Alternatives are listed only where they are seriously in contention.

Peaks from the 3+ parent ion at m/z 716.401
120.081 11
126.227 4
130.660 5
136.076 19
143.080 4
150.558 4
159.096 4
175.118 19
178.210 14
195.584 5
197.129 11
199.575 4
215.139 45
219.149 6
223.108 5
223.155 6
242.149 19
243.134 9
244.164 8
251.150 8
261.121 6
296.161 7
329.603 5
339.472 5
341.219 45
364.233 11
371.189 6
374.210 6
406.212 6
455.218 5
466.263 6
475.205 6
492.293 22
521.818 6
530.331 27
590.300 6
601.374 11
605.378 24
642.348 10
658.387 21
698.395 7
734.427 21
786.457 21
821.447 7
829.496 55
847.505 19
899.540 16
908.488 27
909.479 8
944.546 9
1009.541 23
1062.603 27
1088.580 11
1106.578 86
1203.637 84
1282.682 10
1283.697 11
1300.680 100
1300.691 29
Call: ELAGILHIPPPTSYQIIER, probability 99%
Mods: none
Chemical formula: C99H159N25O28
Calculated mass: 2146.1786 Da
Bond coverage: 12 of 18
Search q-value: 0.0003
Stretches of unproven order: E1-L2, A3-G4, I5-H7, I16-E18
Assigned peaks:
120.081 11 ?
126.227 4 ?
130.660 5 ?
136.076 19 Imm-Y
143.080 4 ?
150.558 4 ?
159.096 4 ?
175.118 19 y1+
178.210 14 ?
195.584 5 ?
197.129 11 ?
199.575 4 ?
215.139 45 a2+
219.149 6 ?
223.108 5 ?
223.155 6 LH-CO internal
242.149 19 QI internal
243.134 9 b2+
244.164 8 ?
251.150 8 LH internal
261.121 6 ?
296.161 7 b3-H2O+
329.603 5 ?
339.472 5 ?
341.219 45 ?
364.233 11 ILH internal
371.189 6 b4+
374.210 6 ?
406.212 6 ?
455.218 5 ?
466.263 6 b5-H2O+
475.205 6 ?
492.293 22 ?
521.818 6 ?
530.331 27 y4+
590.300 6 ?
601.374 11 ?
605.378 24 ?
642.348 10 y11-NH3++
658.387 21 y5+
698.395 7 y12-H2O++
734.427 21 b7+
786.457 21 ?
821.447 7 y6+
829.496 55 b8-H2O+
847.505 19 b8+
899.540 16 ?
908.488 27 y7+
909.479 8 ?
944.546 9 b9+
1009.541 23 y8+
1062.603 27 ?
1088.580 11 y9-H2O+
1106.578 86 y9+
1203.637 84 y10+
1282.682 10 y11-H2O+
1283.697 11 ?
1300.680 100 ?
1300.691 29 y11+

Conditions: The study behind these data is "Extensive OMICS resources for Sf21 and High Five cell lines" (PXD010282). The study covers Spodoptera frugiperda and Trichoplusia ni. Sample details: strain: High Five; material: cells; extract: tryptic peptides, high pH reversed-phase prefractionated; method: MaxQuant Andromeda peak list, HCD FTMS. Protease used: trypsin. Charge deconvolution was applied to those fragments whose charge was readable.